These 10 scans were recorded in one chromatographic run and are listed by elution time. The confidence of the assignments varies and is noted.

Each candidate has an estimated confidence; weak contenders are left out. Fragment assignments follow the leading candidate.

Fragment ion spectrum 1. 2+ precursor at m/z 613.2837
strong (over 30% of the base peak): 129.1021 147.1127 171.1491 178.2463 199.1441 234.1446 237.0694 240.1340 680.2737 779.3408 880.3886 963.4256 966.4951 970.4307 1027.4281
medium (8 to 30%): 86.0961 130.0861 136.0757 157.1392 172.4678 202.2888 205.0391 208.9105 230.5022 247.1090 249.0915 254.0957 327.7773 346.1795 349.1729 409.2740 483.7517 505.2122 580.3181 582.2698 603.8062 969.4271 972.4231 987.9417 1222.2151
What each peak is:
| m/z | ion |
|---|---|
| 147.1127 | y1 |
| 234.1446 | y2 |
| 349.1729 | y3 |
| 680.2737 | y6 |
| 779.3408 | y7 |
| 880.3886 | y8 |
| 1027.4281 | y9 |
| 199.1441 | b2 |
| 346.1795 | b3 |
| 129.1021 | y1-H2O |
| 130.0861 | y1-NH3 |
| 963.4256 | y9-CH4SO |
| 505.2122 | y9-H2O++ |
| 171.1491 | a2 |
| 247.1090 | internal VM[Oxidation] |
| 249.0915 | internal M[Oxidation]T |
Ranking: {"VVM[Oxidation]TVTDDDSK": "99%"}
Formula: C49H84N12O22S; Explained intensity: 54%; Order taken from the database: T6-D8

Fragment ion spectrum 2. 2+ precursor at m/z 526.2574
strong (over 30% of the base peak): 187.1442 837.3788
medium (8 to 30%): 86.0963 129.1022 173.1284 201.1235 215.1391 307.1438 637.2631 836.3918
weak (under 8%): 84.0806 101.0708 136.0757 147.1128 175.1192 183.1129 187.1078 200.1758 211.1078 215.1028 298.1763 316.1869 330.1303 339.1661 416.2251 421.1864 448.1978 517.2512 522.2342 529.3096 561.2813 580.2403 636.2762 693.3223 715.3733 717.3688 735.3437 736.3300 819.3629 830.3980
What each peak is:
| m/z | ion |
|---|---|
| 147.1128 | y1 |
| 307.1438 | y2 |
| 421.1864 | y3 |
| 522.2342 | y4 |
| 637.2631 | y5 |
| 736.3300 | y6 |
| 837.3788 | y7 |
| 215.1391 | b2 |
| 316.1869 | b3 |
| 129.1022 | y1-H2O |
| 819.3629 | y7-H2O |
| 298.1763 | b3-H2O |
| 187.1442 | a2 |
| 517.2512 | p-H2O++ |
| 173.1284 | internal TV-CO |
| 183.1129 | internal TV-H2O |
| 187.1078 | internal VN[Deamidated]-CO |
| 201.1235 | internal TV |
| 215.1028 | internal VN[Deamidated] |
| 84.0806 | imm(K-NH3) |
| 86.0963 | imm(L/I) |
Ranking: {"TITVN[Deamidated]TNC[Carbamidomethyl]K": "98%"}
Formula: C42H74N12O17S; Explained intensity: 74%; Order taken from the database: T1-I2

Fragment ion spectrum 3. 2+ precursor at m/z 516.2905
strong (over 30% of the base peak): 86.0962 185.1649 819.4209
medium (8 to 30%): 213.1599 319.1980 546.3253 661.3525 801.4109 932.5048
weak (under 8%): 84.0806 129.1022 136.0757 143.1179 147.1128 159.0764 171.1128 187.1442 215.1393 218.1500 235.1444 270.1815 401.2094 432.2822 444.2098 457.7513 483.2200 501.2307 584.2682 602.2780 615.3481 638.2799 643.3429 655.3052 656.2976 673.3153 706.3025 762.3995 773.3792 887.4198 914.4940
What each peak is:
| m/z | ion |
|---|---|
| 147.1128 | y1 |
| 218.1500 | y2 |
| 319.1980 | y3 |
| 432.2822 | y4 |
| 546.3253 | y5 |
| 661.3525 | y6 |
| 762.3995 | y7 |
| 819.4209 | y8 |
| 932.5048 | y9 |
| 213.1599 | b2 |
| 270.1815 | b3 |
| 129.1022 | y1-H2O |
| 643.3429 | y6-H2O |
| 801.4109 | y8-H2O |
| 401.2094 | y8-H2O++ |
| 914.4940 | y9-H2O |
| 457.7513 | y9-H2O++ |
| 185.1649 | a2 |
| 143.1179 | internal IG-CO |
| 159.0764 | internal GT |
| 171.1128 | internal IG |
| 187.1442 | internal LT-CO |
| 215.1393 | internal LT |
| 444.2098 | internal TN[Deamidated]NL |
| 84.0806 | imm(K-NH3) |
| 86.0962 | imm(L/I) |
Ranking: {"VIGTN[Deamidated]NLTAK": "98%"}
Formula: C44H78N12O16; Explained intensity: 92%; Order taken from the database: none

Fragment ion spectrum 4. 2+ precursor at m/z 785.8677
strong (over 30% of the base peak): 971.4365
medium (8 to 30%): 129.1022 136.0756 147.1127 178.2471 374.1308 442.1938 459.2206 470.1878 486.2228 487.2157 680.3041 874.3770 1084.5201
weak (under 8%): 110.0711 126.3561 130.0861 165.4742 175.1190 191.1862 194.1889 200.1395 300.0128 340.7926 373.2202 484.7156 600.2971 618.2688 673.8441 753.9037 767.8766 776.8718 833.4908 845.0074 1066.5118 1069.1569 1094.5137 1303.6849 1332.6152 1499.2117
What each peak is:
| m/z | ion |
|---|---|
| 175.1190 | y1 |
| 680.3041 | y6 |
| 874.3770 | y8 |
| 971.4365 | y9 |
| 486.2228 | y9++ |
| 1084.5201 | y10 |
| 374.1308 | b4 |
| 487.2157 | b5 |
| 600.2971 | b6 |
| 1066.5118 | y10-H2O |
| 470.1878 | b5-NH3 |
| 459.2206 | a5 |
| 110.0711 | imm(H) |
Ranking: {"DSGNILPGHGGM[Dioxidation]LDR": "35%"}

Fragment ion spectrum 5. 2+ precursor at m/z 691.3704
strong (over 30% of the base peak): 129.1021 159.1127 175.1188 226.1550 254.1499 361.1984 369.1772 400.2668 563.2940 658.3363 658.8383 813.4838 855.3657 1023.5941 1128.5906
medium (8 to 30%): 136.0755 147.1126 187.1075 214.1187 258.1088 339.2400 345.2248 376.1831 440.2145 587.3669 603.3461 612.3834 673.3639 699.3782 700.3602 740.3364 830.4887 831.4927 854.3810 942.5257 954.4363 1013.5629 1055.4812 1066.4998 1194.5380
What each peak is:
| m/z | ion |
|---|---|
| 147.1126 | y1 |
| 376.1831 | y3 |
| 603.3461 | y5 |
| 813.4838 | y7 |
| 942.5257 | y8 |
| 1013.5629 | y9 |
| 1128.5906 | y10 |
| 254.1499 | b2 |
| 369.1772 | b3 |
| 440.2145 | b4 |
| 129.1021 | y1-H2O |
| 226.1550 | a2 |
| 339.2400 | internal PIK |
Ranking: {"[Delta:H(2)C(2)]-NIDAEPIKVNDK": "85%"}
Explained intensity: 41%; Order taken from the database: N1-I2, P6-I7, K8-V9, N10-D11

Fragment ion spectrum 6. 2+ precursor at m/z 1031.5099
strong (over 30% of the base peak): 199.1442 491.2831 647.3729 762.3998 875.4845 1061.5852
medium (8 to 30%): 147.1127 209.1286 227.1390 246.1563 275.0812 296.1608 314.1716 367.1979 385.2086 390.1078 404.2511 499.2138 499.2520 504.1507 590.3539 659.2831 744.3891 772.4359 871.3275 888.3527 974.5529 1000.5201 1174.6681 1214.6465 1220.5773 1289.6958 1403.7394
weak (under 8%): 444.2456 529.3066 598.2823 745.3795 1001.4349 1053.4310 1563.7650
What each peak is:
| m/z | ion |
|---|---|
| 147.1127 | y1 |
| 404.2511 | y4 |
| 491.2831 | y5 |
| 590.3539 | y6 |
| 647.3729 | y7 |
| 762.3998 | y8 |
| 875.4845 | y9 |
| 974.5529 | y10 |
| 1061.5852 | y11 |
| 1174.6681 | y12 |
| 1289.6958 | y13 |
| 1403.7394 | y14 |
| 1563.7650 | y15 |
| 227.1390 | b2 |
| 314.1716 | b3 |
| 385.2086 | b4 |
| 499.2520 | b5 |
| 659.2831 | b6 |
| 888.3527 | b8 |
| 1001.4349 | b9 |
| 744.3891 | y8-H2O |
| 745.3795 | y8-NH3 |
| 209.1286 | b2-H2O |
| 296.1608 | b3-H2O |
| 367.1979 | b4-H2O |
| 871.3275 | b8-NH3 |
| 199.1442 | a2 |
| 275.0812 | internal NC[Carbamidomethyl] |
| 390.1078 | internal C[Carbamidomethyl]ND |
| 504.1507 | internal NC[Carbamidomethyl]ND |
Ranking: {"[Delta:H(2)C(2)]-VTSANC[Carbamidomethyl]NDLSVIDGVSGTVK": "85%"}
Explained intensity: 88%; Order taken from the database: V1-T2, G17-V19

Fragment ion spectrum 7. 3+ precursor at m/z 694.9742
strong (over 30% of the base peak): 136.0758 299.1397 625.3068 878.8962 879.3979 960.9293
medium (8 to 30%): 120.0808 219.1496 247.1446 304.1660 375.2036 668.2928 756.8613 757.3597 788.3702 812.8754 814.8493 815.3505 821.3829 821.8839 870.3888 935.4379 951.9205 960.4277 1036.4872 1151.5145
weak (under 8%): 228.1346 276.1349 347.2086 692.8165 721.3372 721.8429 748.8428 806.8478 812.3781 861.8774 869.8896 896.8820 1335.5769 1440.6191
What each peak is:
| m/z | ion |
|---|---|
| 721.3372 | y13++ |
| 756.8613 | y14++ |
| 821.3829 | y15++ |
| 878.8962 | y16++ |
| 960.4277 | y17++ |
| 812.3781 | y15-H2O++ |
| 812.8754 | y15-NH3++ |
| 869.8896 | y16-H2O++ |
| 870.3888 | y16-NH3++ |
| 951.9205 | y17-NH3++ |
| 299.1397 | a2 |
| 228.1346 | internal NL |
| 276.1349 | internal QF |
| 120.0808 | imm(F) |
| 136.0758 | imm(Y) |
| 721.8429 | y13++ 13C |
| 757.3597 | y14++ 13C |
| 821.8839 | y15++ 13C |
| 879.3979 | y16++ 13C |
| 960.9293 | y17++ 13C |
Ranking: {"YYDEAGNLINGQFIENGK with a calcium ion in place of two protons (+37.947 Da); the site is not settled": "40%"}

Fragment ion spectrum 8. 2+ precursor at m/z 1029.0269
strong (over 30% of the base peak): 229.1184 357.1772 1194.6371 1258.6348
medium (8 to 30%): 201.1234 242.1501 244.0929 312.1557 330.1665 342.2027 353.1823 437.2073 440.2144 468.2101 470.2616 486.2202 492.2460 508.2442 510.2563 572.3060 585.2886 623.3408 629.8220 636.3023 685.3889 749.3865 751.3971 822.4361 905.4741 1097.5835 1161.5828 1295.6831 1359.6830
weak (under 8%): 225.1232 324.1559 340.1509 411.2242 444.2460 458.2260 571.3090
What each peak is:
| m/z | ion |
|---|---|
| 437.2073 | y3 |
| 508.2442 | y4 |
| 636.3023 | y5 |
| 749.3865 | y6 |
| 1161.5828 | y10 |
| 1258.6348 | y11 |
| 629.8220 | y11++ |
| 1359.6830 | y12 |
| 229.1184 | b2 |
| 342.2027 | b3 |
| 470.2616 | b4 |
| 585.2886 | b5 |
| 444.2460 | y4-CH4SO |
| 572.3060 | y5-CH4SO |
| 685.3889 | y6-CH4SO |
| 1097.5835 | y10-CH4SO |
| 1194.6371 | y11-CH4SO |
| 1295.6831 | y12-CH4SO |
| 201.1234 | a2 |
| 242.1501 | internal LQ |
| 244.0929 | internal QD |
| 312.1557 | internal DIT-H2O |
| 324.1559 | internal PPE |
| 330.1665 | internal DIT |
| 357.1772 | internal LQD |
| 458.2260 | internal QDIT |
| 486.2202 | internal ELQD |
| 510.2563 | internal PPESV |
| 623.3408 | internal PPESVL |
Ranking: {"VELQDITPPESVLQAM[Oxidation]E[Methyl]K": "90%"}
Formula: C89H149N21O32S; Explained intensity: 86%; Order taken from the database: V1-E2, P9-V12, M16-K18

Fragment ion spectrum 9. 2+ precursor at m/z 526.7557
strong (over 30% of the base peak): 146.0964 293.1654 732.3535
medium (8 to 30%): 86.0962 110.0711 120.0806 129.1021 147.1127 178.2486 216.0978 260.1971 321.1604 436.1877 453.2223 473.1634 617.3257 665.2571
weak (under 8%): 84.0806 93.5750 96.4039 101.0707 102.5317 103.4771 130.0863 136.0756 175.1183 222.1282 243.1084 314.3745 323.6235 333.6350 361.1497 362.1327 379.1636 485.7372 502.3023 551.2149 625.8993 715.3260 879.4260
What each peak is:
| m/z | ion |
|---|---|
| 147.1127 | y1 |
| 260.1971 | y2 |
| 502.3023 | y4 |
| 617.3257 | y5 |
| 732.3535 | y6 |
| 879.4260 | y7 |
| 321.1604 | b2 |
| 436.1877 | b3 |
| 551.2149 | b4 |
| 665.2571 | b5 |
| 129.1021 | y1-H2O |
| 130.0863 | y1-NH3 |
| 715.3260 | y6-NH3 |
| 146.0964 | a1 |
| 293.1654 | a2 |
| 243.1084 | internal NQ |
| 473.1634 | internal DDNQ |
| 84.0806 | imm(K-NH3) |
| 86.0962 | imm(L/I) |
| 101.0707 | imm(Q) |
| 120.0806 | imm(F) |
Ranking: {"[Delta:H(2)C(2)]-FFDDNQIK": "85%"}
Explained intensity: 76%; Order taken from the database: none

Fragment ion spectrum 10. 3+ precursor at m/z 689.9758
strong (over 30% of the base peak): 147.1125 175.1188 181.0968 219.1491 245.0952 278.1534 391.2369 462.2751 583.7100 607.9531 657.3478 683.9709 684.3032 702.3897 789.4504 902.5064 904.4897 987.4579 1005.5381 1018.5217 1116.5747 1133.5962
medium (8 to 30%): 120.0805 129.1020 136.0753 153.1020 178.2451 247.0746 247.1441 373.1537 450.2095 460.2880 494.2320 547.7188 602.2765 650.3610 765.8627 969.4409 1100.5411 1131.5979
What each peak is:
| m/z | ion |
|---|---|
| 175.1188 | y1 |
| 460.2880 | y4 |
| 702.3897 | y6 |
| 902.5064 | y8 |
| 765.8627 | y13++ |
| 607.9531 | y15+++ |
| 247.0746 | b2 |
| 683.9709 | p-H2O+++ |
| 684.3032 | p-NH3+++ |
| 120.0805 | imm(F) |
| 136.0753 | imm(Y) |
Ranking: {"MDYQTLFNDSINQTLAR and a calcium ion in place of two protons (+37.947 Da), position not fixed by the fragments": "40%"}

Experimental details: The sample under study is from Prevotella intermedia ATCC 25611 = DSM 20706. Enzyme used for proteolysis: trypsin. Instrument: Orbitrap Fusion Lumos.